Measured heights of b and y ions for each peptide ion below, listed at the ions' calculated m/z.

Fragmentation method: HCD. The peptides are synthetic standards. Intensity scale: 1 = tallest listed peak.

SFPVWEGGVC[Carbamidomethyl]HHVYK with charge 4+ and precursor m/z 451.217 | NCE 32
- 1185.547 (0.10) <y10>
- 1056.504 (0.23) <y9>
- 843.393 (0.27) <y6>
- 735.851 (0.14) <y12++>
- 686.317 (0.43) <y11++>
- 683.362 (0.21) <y5>
- 617.308 (0.07) <b5>
- 593.277 (0.21) <y10++>
- 546.303 (0.24) <y4>
- 528.756 (1.00) <y9++>
- 523.254 (0.23) <y13+++>
- 500.245 (0.23) <y8++>
- 471.734 (0.11) <y7++>
- 431.229 (0.09) <b4>
- 422.200 (0.41) <y6++>
- 409.245 (0.06) <y3>
- 352.840 (0.11) <y9+++>
- 342.185 (0.10) <y5++>
- 333.832 (0.11) <y8+++>
- 332.160 (0.26) <b3>
- 310.176 (0.53) <y2>
- 273.655 (0.05) <y4++>
- 235.108 (0.43) <b2>
- 147.113 (0.52) <y1>

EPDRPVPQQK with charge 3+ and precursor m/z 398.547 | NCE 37
- 599.351 (0.02) <y5>
- 500.283 (1.00) <y4>
- 498.231 (0.10) <b4>
- 484.270 (0.03) <y8++>
- 403.230 (0.09) <y3>
- 275.171 (0.38) <y2>
- 250.645 (0.12) <y4++>
- 147.113 (0.16) <y1>

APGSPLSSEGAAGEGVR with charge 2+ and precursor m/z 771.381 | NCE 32
- 1470.718 (0.02) <y16>
- 1373.666 (0.25) <y15>
- 1367.644 (0.01) <b16>
- 1316.644 (0.06) <y14>
- 1229.612 (1.00) <y13>
- 1132.559 (0.20) <y12>
- 1025.490 (0.01) <b12>
- 1019.475 (0.70) <y11>
- 954.453 (0.02) <b11>
- 932.443 (0.37) <y10>
- 883.416 (0.01) <b10>
- 845.411 (0.16) <y9>
- 826.394 (0.02) <b9>
- 735.863 (0.50) <y16++>
- 716.369 (0.33) <y8>
- 697.352 (0.01) <b8>
- 687.336 (0.01) <y15++>
- 659.347 (0.09) <y7>
- 658.826 (0.07) <y14++>
- 615.310 (0.56) <y13++>
- 610.320 (0.02) <b7>
- 588.310 (0.11) <y6>
- 523.287 (0.07) <b6>
- 517.273 (0.11) <y5>
- 460.251 (0.02) <y4>
- 410.203 (0.03) <b5>
- 331.209 (0.14) <y3>
- 313.151 (0.42) <b4>
- 274.187 (0.01) <y2>
- 226.119 (0.10) <b3>
- 175.119 (0.09) <y1>
- 169.097 (0.16) <b2>

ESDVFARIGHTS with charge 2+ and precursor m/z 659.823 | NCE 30
- 1189.596 (0.02) <y11>
- 1112.548 (0.15) <b10>
- 1102.564 (0.18) <y10>
- 987.537 (0.16) <y9>
- 975.489 (0.26) <b9>
- 918.468 (0.09) <b8>
- 888.469 (1.00) <y8>
- 805.384 (0.13) <b7>
- 741.400 (0.53) <y7>
- 670.363 (0.21) <y6>
- 649.283 (0.02) <b6>
- 607.302 (0.38) <b11++>
- 595.302 (0.19) <y11++>
- 578.246 (0.04) <b5>
- 556.778 (0.45) <b10++>
- 551.786 (0.11) <y10++>
- 514.262 (0.09) <y5>
- 494.272 (0.15) <y9++>
- 444.738 (0.09) <y8++>
- 431.177 (0.15) <b4>
- 401.178 (0.11) <y4>
- 371.204 (0.01) <y7++>
- 344.156 (0.14) <y3>
- 332.109 (0.63) <b3>
- 217.082 (0.08) <b2>
- 207.098 (0.22) <y2>
- 106.050 (0.02) <y1>

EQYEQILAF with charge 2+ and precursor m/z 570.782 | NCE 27
- 904.441 (0.08) <b7>
- 791.357 (0.34) <b6>
- 678.273 (0.19) <b5>
- 421.172 (0.08) <b3>
- 258.108 (0.08) <b2>
- 237.123 (0.35) <y2>
- 166.086 (1.00) <y1>